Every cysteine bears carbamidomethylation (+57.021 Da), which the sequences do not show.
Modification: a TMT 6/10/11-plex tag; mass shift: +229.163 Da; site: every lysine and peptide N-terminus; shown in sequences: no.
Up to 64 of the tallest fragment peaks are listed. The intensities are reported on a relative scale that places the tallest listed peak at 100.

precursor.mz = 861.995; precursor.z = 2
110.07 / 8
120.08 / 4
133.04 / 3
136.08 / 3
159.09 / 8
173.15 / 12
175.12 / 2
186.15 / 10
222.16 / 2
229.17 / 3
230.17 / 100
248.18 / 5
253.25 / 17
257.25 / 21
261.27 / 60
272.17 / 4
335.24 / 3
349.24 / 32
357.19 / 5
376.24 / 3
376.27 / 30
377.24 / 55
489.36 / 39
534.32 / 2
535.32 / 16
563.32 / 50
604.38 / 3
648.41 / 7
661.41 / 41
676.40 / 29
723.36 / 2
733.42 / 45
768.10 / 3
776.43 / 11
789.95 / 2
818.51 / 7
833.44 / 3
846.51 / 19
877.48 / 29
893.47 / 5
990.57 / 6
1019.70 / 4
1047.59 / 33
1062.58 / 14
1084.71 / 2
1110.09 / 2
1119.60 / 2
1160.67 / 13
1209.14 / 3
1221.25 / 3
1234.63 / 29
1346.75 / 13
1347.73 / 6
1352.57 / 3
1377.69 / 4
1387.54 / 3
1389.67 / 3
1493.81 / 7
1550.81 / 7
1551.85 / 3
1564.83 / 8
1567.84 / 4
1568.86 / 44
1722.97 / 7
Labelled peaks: 376.27 y1 | 489.36 y2 | 604.38 y3 | 661.41 y4 | 776.43 y5 | 877.48 y6 | 990.57 y7 | 1047.59 y8 | 1160.67 y9 | 1346.75 y10 | 377.24 b1 | 563.32 b2 | 676.40 b3 | 733.42 b4 | 846.51 b5 | 1062.58 b7 | 1119.60 b8 | 1234.63 b9 | 349.24 a1 | 535.32 a2 | 648.41 a3 | 818.51 a5 | 1722.97 prec | 357.19 WLG internal | 120.08 immonium F | 159.09 immonium W | 230.17 cleaved tag
Peptide call: FWLGITDGDLK
Estimated confidence: near certain, 99%
Competing matches: none in contention
PTMs: only the fixed ones
Chemical formula: C76[13C]8H129N15[15N]2O21
Theoretical neutral mass: 1721.9758 Da
Explained intensity: 70%
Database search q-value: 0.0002
Observed mass: 1721.975 Da

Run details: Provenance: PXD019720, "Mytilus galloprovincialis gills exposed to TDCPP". Sample origin: Mytilus galloprovincialis. Sample details: run type: fraction series; material: gills; mixed conditions: control, solvent control (acetone) and TDCPP 10 µg/L at 7 and 28 days; extract: high pH reversed-phase peptide fraction; fraction: fraction 7. Proteins were cut into peptides with trypsin. Data acquired on LTQ Orbitrap Elite.